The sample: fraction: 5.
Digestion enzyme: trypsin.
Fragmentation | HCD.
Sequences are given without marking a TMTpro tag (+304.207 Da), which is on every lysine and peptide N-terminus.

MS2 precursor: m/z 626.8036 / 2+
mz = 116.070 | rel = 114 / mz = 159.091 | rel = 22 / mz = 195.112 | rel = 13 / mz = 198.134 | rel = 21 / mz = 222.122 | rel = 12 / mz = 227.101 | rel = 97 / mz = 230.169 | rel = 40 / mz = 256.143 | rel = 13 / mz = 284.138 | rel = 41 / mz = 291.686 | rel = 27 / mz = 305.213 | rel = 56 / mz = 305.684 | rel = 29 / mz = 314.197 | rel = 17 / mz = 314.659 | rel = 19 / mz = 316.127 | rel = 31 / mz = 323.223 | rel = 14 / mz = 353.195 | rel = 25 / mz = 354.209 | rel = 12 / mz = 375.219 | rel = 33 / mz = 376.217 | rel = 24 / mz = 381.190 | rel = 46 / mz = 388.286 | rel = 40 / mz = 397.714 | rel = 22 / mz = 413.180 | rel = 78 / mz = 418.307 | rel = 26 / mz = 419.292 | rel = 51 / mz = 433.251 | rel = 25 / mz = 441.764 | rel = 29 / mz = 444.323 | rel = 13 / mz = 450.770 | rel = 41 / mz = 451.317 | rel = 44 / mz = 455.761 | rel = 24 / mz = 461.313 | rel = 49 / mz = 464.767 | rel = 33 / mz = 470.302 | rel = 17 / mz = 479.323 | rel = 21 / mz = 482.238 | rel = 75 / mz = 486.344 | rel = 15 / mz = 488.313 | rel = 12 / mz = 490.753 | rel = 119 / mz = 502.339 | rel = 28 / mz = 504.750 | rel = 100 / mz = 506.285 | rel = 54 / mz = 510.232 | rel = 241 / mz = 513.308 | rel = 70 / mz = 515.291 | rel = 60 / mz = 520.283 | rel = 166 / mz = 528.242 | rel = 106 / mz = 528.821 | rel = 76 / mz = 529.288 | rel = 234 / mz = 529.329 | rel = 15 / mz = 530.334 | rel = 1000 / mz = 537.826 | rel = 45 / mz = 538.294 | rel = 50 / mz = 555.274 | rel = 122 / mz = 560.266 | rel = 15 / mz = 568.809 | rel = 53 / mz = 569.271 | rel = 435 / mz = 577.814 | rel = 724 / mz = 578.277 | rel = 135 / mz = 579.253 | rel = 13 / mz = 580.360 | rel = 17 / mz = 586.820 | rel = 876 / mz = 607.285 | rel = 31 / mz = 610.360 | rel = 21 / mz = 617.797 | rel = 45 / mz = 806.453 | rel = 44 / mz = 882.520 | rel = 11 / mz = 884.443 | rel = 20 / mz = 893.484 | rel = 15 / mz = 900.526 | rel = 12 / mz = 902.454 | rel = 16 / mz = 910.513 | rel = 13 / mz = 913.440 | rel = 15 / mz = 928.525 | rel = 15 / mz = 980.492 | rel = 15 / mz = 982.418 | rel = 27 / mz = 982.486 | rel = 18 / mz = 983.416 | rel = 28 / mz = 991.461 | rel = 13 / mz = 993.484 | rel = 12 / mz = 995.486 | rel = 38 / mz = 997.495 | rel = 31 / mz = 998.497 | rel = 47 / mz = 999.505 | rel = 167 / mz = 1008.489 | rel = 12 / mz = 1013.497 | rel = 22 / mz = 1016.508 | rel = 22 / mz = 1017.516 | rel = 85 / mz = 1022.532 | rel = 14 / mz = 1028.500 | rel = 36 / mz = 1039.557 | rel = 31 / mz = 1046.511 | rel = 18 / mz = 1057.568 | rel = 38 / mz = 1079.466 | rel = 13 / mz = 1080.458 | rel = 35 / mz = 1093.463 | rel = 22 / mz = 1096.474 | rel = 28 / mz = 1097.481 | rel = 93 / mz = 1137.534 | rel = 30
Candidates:
  RS(+79.97)PPWEP (98%)
Formula: C48[13C]7H83N12[15N]2O17P
Mass error: -3.8 ppm
Bond coverage: 4 of 6
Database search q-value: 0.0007
Precursor neutral mass: 1251.593 Da
Residues the ladder does not order: S2-P3, P4-W5
Labelled peaks: 530.334 -> b2-98, 577.814 -> parent-98^2+, 569.271 -> b6^2+, 510.232 -> y4-18, 520.283 -> b6-98^2+, 116.070 -> y1, 528.242 -> y4, 504.750 -> b5^2+, 227.101 -> y2-18, 413.180 -> y3-18, 305.213 -> intact tag, 461.313 -> b1, 381.190 -> internal PPW, 617.797 -> parent-18^2+, 284.138 -> internal PW, 607.285 -> y5-18, 316.127 -> internal WE, 1039.557 -> b6-98, 1137.534 -> b6, 455.761 -> b5-98^2+, 159.091 -> imm W, 560.266 -> b6-18^2+, 980.492 -> a5, 256.143 -> internal PW-28, 195.112 -> internal PP, 991.461 -> b5-17, 910.513 -> b5-98, 1008.489 -> b5